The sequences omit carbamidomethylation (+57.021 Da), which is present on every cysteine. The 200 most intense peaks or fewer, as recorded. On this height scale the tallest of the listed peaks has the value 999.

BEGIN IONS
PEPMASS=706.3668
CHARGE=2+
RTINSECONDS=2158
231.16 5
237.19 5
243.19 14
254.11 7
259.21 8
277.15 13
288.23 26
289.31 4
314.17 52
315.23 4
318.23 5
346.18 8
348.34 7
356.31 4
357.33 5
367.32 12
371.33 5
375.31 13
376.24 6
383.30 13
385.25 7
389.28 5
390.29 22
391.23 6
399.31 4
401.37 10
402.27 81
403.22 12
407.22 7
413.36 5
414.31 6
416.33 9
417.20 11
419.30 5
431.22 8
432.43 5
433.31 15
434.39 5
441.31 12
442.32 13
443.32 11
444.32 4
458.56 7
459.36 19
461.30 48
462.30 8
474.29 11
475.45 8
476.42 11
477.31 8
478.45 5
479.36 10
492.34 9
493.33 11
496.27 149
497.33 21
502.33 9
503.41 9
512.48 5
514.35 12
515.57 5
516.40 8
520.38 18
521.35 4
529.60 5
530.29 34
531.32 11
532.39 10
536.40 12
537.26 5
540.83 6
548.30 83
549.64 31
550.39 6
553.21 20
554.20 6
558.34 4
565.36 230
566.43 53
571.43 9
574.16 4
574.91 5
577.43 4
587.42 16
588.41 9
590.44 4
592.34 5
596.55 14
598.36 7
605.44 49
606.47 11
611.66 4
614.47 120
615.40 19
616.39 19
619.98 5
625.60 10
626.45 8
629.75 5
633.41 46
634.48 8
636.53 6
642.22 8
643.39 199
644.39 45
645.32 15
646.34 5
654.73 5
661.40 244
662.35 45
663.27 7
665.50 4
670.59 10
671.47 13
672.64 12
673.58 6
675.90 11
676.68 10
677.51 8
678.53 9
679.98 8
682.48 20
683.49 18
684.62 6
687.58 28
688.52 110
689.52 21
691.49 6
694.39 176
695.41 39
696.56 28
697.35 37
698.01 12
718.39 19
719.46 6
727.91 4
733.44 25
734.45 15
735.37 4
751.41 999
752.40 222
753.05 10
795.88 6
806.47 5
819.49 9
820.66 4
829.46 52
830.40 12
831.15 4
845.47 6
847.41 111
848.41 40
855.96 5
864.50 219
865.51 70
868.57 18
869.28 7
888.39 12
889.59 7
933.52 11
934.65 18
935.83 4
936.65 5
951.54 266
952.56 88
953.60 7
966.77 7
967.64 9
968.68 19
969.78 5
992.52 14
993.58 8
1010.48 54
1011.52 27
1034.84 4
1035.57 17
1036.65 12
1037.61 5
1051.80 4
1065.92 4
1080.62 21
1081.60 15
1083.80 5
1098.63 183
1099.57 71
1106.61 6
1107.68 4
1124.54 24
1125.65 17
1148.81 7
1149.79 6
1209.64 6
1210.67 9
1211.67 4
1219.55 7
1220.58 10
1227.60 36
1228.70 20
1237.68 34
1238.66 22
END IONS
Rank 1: ALEFSLGEYNLR (confidence 0.99)
Precursor error: +3.3 ppm; Intensity explained: 71%; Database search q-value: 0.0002; Measured neutral mass: 1410.719 Da; Order not fixed by the main ion series: A1-L2
Identified fragments:
288.23: y2
402.27: y3
565.36: y4
694.39: y5
751.41: y6
864.50: y7
951.54: y8
1098.63: y9
1227.60: y10
614.47: y10 2+
314.17: b3
461.30: b4
548.30: b5
661.40: b6
847.41: b8
1010.48: b9
1124.54: b10
1237.68: b11
733.44: y6-H2O
1080.62: y9-H2O
530.29: b5-H2O
643.39: b6-H2O
829.46: b8-H2O
633.41: a6
697.35: parent-H2O 2+
403.22: y3 isotope
462.30: b4 isotope
531.32: b5-H2O isotope
566.43: y4 isotope
662.35: b6 isotope
695.41: y5 isotope
734.45: y6-H2O isotope
752.40: y6 isotope
830.40: b8-H2O isotope
848.41: b8 isotope
865.51: y7 isotope
952.56: y8 isotope
1011.52: b9 isotope
1081.60: y9-H2O isotope
1099.57: y9 isotope
1125.65: b10 isotope
1228.70: y10 isotope
1238.66: b11 isotope

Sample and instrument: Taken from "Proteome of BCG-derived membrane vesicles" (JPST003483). The sample was obtained from Mycobacterium tuberculosis variant bovis BCG. Experimental condition: strain: BCG; material: membrane vesicles; extract: SDS-PAGE in-gel tryptic digest. Digestion of the proteins employed trypsin. MS instrument: LTQ Orbitrap Velos Pro. Fragment m/z values are accurate only to about 0.5.